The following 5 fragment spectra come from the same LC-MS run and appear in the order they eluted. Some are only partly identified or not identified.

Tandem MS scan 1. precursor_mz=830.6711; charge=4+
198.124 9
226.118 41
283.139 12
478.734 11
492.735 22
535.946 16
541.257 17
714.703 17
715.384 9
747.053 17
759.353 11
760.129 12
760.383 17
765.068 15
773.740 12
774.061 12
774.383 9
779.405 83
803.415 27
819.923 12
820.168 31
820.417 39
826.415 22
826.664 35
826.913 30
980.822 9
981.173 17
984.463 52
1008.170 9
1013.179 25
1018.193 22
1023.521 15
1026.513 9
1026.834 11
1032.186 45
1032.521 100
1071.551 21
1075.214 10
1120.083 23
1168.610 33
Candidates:
- PQGPPQQGGHPPPPQ[Deamidated]GRPQGPPQQGGHPRPPR	50%
- something else	50%
Marked peaks: 803.415 y15++ | 535.946 y15+++ | 1071.551 y20++ | 714.703 y20+++ | 1120.083 y21++ | 747.053 y21+++ | 1168.610 y22++ | 779.405 y22+++ | 980.822 y28+++ | 1013.179 y29+++ | 1032.186 y30+++ | 226.118 b2 | 283.139 b3 | 984.463 b10 | 492.735 b10++ | 541.257 b11++ | 198.124 a2 | 826.415 precursor-NH3++++ | 826.664 precursor-NH3++++ isotope | 826.913 precursor-NH3++++ 2nd isotope | 1032.521 y30+++ isotope

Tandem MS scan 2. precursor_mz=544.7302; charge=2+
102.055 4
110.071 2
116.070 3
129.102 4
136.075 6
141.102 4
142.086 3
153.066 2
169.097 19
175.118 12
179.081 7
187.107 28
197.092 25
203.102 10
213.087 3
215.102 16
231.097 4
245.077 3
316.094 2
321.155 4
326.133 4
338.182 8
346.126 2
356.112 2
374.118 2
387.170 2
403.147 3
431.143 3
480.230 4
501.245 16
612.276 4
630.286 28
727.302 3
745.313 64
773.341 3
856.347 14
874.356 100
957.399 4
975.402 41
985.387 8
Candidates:
- [Acetyl]-ATEDEYYR	99%
Backbone bonds with an ion: 7 of 7
Marked peaks: 175.118 y1 | 338.182 y2 | 501.245 y3 | 630.286 y4 | 745.313 y5 | 874.356 y6 | 975.402 y7 | 215.102 b2 | 321.155 y2-NH3 | 612.276 y4-H2O | 727.302 y5-H2O | 856.347 y6-H2O | 957.399 y7-H2O | 197.092 b2-H2O | 326.133 b3-H2O | 187.107 a2 | 203.102 int(TE-CO) | 213.087 int(TE-H2O) | 231.097 int(TE) | 245.077 int(ED) | 346.126 int(TED) | 374.118 int(EDE) | 102.055 imm E | 136.075 imm Y

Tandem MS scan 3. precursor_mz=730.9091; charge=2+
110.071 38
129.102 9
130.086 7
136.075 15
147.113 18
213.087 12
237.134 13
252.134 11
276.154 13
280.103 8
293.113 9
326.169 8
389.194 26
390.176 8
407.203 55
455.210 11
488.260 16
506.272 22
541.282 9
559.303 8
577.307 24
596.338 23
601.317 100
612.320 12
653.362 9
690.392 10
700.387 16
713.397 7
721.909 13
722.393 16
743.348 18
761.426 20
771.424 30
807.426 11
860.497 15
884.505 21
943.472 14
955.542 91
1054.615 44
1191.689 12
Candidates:
- [Acetyl]-LNHVAIAVPDLEK	99%
Backbone bonds with an ion: 10 of 12
Marked peaks: 147.113 y1 | 276.154 y2 | 601.317 y5 | 700.387 y6 | 771.424 y7 | 884.505 y8 | 955.542 y9 | 1054.615 y10 | 596.338 y11++ | 653.362 y12++ | 407.203 b3 | 506.272 b4 | 577.307 b5 | 690.392 b6 | 761.426 b7 | 860.497 b8 | 129.102 y1-H2O | 130.086 y1-NH3 | 252.134 b2-H2O | 389.194 b3-H2O | 390.176 b3-NH3 | 488.260 b4-H2O | 559.303 b5-H2O | 721.909 precursor-H2O++ | 722.393 precursor-NH3++ | 213.087 int(PD) | 237.134 int(HV) | 326.169 int(PDL) | 455.210 int(PDLE) | 110.071 imm H

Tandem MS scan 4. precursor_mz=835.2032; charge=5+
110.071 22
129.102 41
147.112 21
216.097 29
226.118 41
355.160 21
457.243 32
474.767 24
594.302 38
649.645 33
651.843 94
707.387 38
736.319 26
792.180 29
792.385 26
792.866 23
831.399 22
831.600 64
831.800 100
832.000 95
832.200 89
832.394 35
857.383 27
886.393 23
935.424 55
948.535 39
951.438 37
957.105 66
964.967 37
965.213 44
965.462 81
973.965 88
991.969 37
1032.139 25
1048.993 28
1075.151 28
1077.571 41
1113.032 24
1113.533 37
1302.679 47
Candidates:
- NTVHDQEHIMEHLEGVINKPEAEMSPQELQLHYFK as its M+1 isotope	80%
- NTVHDQEHIMEHLEGVIN[Deamidated]KPEAEMSPQELQLHYFK	10%
The extra dalton could be deamidation or an isotope peak.
Marked peaks (best match): 147.112 y1 | 457.243 y3 | 594.302 y4 | 707.387 y5 | 948.535 y7 | 474.767 y7++ | 1077.571 y8 | 1302.679 y10 | 651.843 y10++ | 973.965 y16++ | 649.645 y16+++ | 216.097 b2 | 736.319 b12++ | 792.866 b13++ | 857.383 b14++ | 935.424 b16++ | 991.969 b17++ | 1048.993 b18++ | 1113.032 b19++ | 957.105 b25+++ | 1032.139 b27+++ | 1075.151 b28+++ | 129.102 y1-H2O | 964.967 y16-H2O++ | 965.462 y16-NH3++ | 831.399 precursor-H2O^5 | 831.600 precursor-NH3^5 | 226.118 int(PQ) | 355.160 int(PQE) | 110.071 imm H | 831.800 precursor-NH3^5 isotope | 832.000 precursor-NH3^5 2nd isotope | 832.200 precursor-NH3^5 3rd isotope | 1113.533 b19++ isotope

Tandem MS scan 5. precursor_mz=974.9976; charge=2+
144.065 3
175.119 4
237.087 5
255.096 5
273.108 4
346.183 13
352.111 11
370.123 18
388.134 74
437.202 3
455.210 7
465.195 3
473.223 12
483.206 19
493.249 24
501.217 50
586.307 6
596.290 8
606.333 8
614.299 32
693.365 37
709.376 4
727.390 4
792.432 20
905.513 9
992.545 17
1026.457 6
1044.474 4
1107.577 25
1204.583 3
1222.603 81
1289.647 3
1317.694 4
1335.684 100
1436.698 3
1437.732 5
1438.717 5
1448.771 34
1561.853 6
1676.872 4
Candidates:
- [Acetyl]-ETDLLLDDSLVSIFGNR	99%
Backbone bonds with an ion: 14 of 16
Marked peaks: 175.119 y1 | 346.183 y3 | 493.249 y4 | 606.333 y5 | 693.365 y6 | 792.432 y7 | 905.513 y8 | 992.545 y9 | 1107.577 y10 | 1222.603 y11 | 1335.684 y12 | 1448.771 y13 | 1561.853 y14 | 1676.872 y15 | 273.108 b2 | 388.134 b3 | 501.217 b4 | 614.299 b5 | 727.390 b6 | 1044.474 b9 | 1204.583 y11-H2O | 255.096 b2-H2O | 370.123 b3-H2O | 483.206 b4-H2O | 596.290 b5-H2O | 709.376 b6-H2O | 1026.457 b9-H2O | 1438.717 b13-H2O | 144.065 a1 | 473.223 a4 | 586.307 a5

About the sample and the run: Taxon: Homo sapiens. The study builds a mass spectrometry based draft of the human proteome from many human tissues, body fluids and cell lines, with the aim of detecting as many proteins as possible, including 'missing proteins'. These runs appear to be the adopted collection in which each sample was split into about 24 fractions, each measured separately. The sample was digested using trypsin. Fragmentation | HCD.